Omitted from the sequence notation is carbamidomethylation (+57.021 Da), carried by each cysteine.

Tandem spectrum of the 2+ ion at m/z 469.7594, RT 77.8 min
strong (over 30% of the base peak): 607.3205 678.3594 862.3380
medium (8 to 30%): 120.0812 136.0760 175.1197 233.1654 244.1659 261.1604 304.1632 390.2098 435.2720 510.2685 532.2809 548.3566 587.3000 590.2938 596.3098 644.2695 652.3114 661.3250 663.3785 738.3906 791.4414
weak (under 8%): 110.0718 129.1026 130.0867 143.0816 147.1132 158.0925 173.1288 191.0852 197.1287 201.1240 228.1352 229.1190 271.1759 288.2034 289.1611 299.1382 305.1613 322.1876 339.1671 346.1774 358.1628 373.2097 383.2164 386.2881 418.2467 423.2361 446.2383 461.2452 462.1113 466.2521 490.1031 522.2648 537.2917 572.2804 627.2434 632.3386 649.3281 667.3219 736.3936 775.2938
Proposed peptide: FLAPSTFR
ID confidence: almost certain
Chemical formula: C45H67N11O11; Matched intensity: 48%; Backbone bonds with an ion: 7 of 7; Source protein: E3 ubiquitin-protein ligase listerin (BN1205_081430, B9QEV3); Protein positions: 511-518; Precursor neutral mass: 937.504 Da; Stretches of unproven order: none
Peak identities:
- 120.0812: immonium F
- 158.0925: y_1-NH3
- 175.1197: y_1
- 233.1654: a_2
- 261.1604: b_2
- 304.1632: y_5²⁺
- 305.1613: y_2-NH3
- 322.1876: y_2
- 423.2361: y_3
- 461.2452: precursor-NH3²⁺
- 510.2685: y_4
- 590.2938: y_5-NH3
- 607.3205: y_5
- 678.3594: y_6
- 791.4414: y_7

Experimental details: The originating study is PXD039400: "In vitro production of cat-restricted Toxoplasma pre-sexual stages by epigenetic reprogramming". Species in the dataset: Homo sapiens and Toxoplasma gondii RH. Experimental condition: strain: RH AP2XII-1 mAID / AP2XI-2 mAID; material: infected human foreskin fibroblast cells; genotype: AP2XII-1 and AP2XI-2 conditional double knockdown (auxin-inducible degron); treatment: indole-3-acetic acid (AP2 depletion); time: 48 h; medium: DMEM with 10% fetal bovine serum. The digest was prepared with trypsin. What were the spectra measured on? Q Exactive HF.